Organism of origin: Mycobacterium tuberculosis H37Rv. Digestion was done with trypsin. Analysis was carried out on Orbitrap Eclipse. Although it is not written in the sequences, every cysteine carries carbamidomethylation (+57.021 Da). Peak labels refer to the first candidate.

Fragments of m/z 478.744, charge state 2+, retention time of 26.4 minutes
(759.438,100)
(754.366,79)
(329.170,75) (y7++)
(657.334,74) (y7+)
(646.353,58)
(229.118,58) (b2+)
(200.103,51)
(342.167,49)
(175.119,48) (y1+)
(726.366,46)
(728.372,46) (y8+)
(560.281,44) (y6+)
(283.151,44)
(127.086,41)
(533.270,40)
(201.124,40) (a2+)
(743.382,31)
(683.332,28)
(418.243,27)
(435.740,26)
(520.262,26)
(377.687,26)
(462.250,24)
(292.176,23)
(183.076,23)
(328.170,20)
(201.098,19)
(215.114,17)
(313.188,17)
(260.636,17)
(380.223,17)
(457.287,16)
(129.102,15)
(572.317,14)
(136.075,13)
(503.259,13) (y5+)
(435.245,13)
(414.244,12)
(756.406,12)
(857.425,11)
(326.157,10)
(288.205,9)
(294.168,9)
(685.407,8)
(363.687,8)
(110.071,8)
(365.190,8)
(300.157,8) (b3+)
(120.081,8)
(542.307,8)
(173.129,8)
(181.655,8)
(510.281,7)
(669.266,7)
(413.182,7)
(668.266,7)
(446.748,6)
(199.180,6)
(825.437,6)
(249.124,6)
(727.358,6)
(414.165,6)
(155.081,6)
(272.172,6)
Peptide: VEAPGGEAAR [99%]
PTMs: none | Molecular formula: C39H65N13O15 | Cleavages seen: 5 of 9 | Protein: Probable fatty acyl-CoA transferase Rv3272 (Rv3272, P96877) | Position in protein: 41-50 | Taxon: Mycobacterium tuberculosis | Neutral mass: 955.473 Da | Residues whose order the peaks leave open: V1-E2, G6-A9